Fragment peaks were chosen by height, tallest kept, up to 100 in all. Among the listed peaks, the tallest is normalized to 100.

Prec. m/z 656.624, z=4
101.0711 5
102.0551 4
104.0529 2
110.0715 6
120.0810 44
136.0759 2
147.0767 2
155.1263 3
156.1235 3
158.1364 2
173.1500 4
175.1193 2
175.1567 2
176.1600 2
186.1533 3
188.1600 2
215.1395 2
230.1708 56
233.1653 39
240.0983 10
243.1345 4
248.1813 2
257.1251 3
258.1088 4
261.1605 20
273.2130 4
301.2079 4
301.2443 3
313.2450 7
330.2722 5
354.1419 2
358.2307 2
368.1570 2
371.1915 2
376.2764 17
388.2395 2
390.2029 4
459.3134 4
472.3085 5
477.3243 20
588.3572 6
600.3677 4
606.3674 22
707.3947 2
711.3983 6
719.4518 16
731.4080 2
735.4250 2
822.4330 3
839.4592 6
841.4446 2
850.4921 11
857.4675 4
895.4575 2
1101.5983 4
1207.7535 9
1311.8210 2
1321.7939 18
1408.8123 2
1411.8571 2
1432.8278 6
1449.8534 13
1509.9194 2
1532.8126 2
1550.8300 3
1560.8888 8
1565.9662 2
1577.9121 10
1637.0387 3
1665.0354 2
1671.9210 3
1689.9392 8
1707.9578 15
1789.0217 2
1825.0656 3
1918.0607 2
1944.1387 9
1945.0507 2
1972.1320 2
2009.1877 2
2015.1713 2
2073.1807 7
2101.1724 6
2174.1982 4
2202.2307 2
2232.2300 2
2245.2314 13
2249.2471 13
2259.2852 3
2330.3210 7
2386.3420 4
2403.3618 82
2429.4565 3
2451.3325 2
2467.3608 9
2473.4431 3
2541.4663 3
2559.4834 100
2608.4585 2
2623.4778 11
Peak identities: 376.2764 y1 +K[+229.1629], 2073.1807 y12, 301.2079 b1 +[+229.1629]-A, 388.2395 b2 +S, 707.3947 b5 +YGV, 1565.9662 b9, 1665.0354 b10 +V, 1825.0656 b11 +C[+57.0215], 1972.1320 b12 +F, 2101.1724 b13 +E, 459.3134 y2-CH4SO, 588.3572 y3-CH4SO, 735.4250 y4-CH4SO, 895.4575 y5-CH4SO, 1408.8123 y8-CH4SO, 2009.1877 y12-CH4SO, 2259.2852 y14-CH4SO, 273.2130 a1, 1637.0387 a10, 1944.1387 a12, 2623.4778 precursor, 102.0551 imm(E), 104.0529 imm(M), 120.0810 imm(F), 136.0759 imm(Y), 230.1708 cleaved tag
Possible sequences:
1. [+229.1629]-ASYGVSK[+229.1629]GK[+229.1629]VC[+57.0215]FEM[+15.9949]K[+229.1629] (0.90)
Elemental formula: C106[13C]16H199N23[15N]4O31S2
Calculated monoisotopic mass: 2622.4685 Da
Share of listed intensity explained: 25%
Bonds covered: 10 of 14
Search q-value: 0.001
Protein's organism: Homo sapiens
Order not shown by the fragments: G4-V5, S6-K9

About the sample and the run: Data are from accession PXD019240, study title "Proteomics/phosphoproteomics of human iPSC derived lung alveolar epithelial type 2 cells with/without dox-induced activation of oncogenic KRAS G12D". Taxonomy: Homo sapiens. Proteins were subjected to digestion with trypsin. Mass spectrometer used: Q Exactive HF-X. Multiply charged fragments may be listed at their singly charged m/z, since the data were charge-deconvoluted.